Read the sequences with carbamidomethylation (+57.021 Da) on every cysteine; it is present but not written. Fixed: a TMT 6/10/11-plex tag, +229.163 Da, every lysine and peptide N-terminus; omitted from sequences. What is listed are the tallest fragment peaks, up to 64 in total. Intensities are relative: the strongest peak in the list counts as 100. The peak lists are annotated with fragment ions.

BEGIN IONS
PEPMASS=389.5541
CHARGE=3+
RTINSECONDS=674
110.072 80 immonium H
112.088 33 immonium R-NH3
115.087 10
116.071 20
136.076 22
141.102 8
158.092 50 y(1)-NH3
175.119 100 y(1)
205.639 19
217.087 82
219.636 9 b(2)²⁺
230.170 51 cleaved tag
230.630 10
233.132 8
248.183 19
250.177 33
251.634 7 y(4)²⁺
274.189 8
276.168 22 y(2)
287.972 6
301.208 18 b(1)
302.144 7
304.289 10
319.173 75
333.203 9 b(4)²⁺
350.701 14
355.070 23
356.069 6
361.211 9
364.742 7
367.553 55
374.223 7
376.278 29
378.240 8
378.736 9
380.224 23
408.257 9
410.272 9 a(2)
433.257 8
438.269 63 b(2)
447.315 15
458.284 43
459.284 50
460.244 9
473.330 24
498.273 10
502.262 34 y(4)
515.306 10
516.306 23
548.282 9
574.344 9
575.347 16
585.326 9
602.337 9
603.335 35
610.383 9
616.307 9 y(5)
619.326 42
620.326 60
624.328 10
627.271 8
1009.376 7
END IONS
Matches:
1. AHLNPETR, firm, 98%
Mods: only the fixed ones
Chemical formula: C47[13C]4H84N15[15N]O15
Precursor mass error: -0.2 ppm
Intensity explained: 34%
Backbone bonds with an ion: 6 of 7
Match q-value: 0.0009
From protein: Nucleolar and spindle associated protein 1 (Nusap1, D4AAK2)
Measured neutral mass: 1165.640 Da

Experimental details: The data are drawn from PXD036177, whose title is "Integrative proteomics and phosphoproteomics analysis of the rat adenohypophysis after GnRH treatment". The sample is from Rattus norvegicus. Experimental condition: material: adenohypophysis; multiplexed conditions: negative control and GnRH (gonadorelin) treated. Protease for the digest: trypsin. Spectra were recorded on Q Exactive HF using HCD fragmentation.